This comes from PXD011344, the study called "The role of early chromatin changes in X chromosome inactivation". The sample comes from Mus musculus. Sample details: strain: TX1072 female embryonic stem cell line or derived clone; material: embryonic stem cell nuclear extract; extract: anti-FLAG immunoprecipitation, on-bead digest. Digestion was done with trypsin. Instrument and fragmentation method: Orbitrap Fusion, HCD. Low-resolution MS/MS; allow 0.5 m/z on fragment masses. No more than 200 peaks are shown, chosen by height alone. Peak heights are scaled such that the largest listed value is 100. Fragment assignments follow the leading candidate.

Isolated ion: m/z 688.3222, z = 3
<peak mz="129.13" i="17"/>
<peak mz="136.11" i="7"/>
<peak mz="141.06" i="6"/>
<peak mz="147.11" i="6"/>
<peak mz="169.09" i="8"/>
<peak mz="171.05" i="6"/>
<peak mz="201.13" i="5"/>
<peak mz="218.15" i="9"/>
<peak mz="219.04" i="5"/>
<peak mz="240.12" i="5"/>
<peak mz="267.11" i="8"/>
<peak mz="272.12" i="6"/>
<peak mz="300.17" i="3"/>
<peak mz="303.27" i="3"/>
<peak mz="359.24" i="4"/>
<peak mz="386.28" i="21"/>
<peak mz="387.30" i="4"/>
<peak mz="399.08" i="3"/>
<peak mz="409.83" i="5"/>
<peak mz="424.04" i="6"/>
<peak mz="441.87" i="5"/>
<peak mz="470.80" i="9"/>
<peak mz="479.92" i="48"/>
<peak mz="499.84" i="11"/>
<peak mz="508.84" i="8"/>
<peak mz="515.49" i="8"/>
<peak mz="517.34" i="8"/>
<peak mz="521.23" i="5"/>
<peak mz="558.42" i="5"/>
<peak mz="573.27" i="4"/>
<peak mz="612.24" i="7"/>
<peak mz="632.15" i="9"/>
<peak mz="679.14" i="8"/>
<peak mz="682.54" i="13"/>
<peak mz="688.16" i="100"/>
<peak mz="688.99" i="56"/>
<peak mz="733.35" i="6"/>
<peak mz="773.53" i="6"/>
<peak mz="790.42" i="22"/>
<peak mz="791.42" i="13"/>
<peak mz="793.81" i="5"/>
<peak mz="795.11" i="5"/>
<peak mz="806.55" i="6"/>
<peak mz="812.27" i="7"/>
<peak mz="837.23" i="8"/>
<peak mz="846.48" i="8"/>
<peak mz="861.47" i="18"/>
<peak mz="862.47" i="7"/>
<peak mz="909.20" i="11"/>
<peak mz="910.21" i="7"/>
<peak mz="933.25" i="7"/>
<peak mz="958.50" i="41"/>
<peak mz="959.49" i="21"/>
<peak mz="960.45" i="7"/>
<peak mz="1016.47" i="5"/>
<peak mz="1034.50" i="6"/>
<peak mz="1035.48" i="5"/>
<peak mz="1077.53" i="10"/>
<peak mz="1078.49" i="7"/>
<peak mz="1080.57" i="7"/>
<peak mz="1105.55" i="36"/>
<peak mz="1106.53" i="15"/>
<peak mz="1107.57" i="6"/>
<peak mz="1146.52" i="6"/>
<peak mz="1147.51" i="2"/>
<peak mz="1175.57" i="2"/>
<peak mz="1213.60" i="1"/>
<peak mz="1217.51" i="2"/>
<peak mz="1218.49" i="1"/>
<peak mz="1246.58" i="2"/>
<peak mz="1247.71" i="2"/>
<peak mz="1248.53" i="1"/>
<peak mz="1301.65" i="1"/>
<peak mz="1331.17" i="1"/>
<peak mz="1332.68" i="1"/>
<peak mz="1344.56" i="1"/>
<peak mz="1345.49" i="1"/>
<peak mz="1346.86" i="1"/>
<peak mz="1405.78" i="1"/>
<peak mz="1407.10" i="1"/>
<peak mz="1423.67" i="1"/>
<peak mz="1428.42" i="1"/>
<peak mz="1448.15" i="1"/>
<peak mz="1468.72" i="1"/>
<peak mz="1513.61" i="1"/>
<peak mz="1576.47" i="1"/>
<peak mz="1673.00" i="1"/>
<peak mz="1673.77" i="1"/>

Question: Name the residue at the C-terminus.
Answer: Lysine (K)

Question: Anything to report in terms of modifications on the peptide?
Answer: Nope.

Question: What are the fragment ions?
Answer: 147.11 -> y1 +K, 218.15 -> y2 +A, 386.28 -> y4 +PA, 517.34 -> y5 +M, 733.35 -> y7 +TD, 790.42 -> y8 +G, 861.47 -> y9 +A, 958.50 -> y10 +P, 479.92 -> y10++, 515.49 -> y11++ +A, 1217.51 -> y13 +ST, 846.48 -> b7, 424.04 -> b7++, 1034.50 -> b9 +ST, 1105.55 -> b10 +A, 129.13 -> y1-H2O, 201.13 -> y2-NH3, 272.12 -> y3-NH3, 470.80 -> y10-H2O++, 1016.47 -> b9-H2O, 682.54 -> precursor-H2O+++, 387.30 -> y4 isotope, 791.42 -> y8 isotope, 862.47 -> y9 isotope, 959.49 -> y10 isotope, 1035.48 -> b9 isotope, 1106.53 -> b10 isotope, 1218.49 -> y13 isotope

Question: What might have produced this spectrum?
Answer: NMSEREVSTAPAGTDMPAAK, 99%

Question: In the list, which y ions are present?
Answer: y1, y2, y4, y5, y7, y8, y9, y10, y11 and y13.

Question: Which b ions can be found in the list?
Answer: b7, b9 and b10.

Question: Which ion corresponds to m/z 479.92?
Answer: What appears at m/z 479.92 is y10++, namely the last 10 residues (PAGTDMPAAK), charge 2+.